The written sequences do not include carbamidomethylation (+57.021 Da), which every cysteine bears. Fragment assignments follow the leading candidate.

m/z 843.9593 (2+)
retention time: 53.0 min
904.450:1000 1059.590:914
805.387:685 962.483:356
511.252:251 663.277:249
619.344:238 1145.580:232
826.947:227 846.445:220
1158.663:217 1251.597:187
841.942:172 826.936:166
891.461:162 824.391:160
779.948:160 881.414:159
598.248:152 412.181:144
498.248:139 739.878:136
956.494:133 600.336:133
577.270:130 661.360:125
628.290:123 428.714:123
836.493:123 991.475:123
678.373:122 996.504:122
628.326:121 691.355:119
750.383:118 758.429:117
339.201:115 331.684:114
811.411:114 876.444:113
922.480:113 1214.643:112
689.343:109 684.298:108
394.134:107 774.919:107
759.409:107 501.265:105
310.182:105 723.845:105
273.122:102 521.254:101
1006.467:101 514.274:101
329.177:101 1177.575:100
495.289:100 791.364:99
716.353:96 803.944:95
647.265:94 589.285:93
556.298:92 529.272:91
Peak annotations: y5 619.344 | y6 750.383 | y9 1059.590 | y10 1158.663 | b6 529.272 | b7 628.326 | b5-H2O 412.181 | b6-H2O 511.252 | a6 501.265 | a7 600.336
Call: TVGDGVVPLVMPFVEK
Match confidence: probable
Other contenders: none close
Chemical formula: C78H127N17O22S
Explained intensity: 21%
Bonds covered: 4 of 15
Stretches of unproven order: T1-V6, P8-V10, P12-K16

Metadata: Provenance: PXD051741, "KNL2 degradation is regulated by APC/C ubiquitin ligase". Species sampled: Arabidopsis thaliana. Sample details: extract: IgG bead affinity purification, in-gel tryptic digest. Proteins were cut into peptides with trypsin. Data were collected on maXis.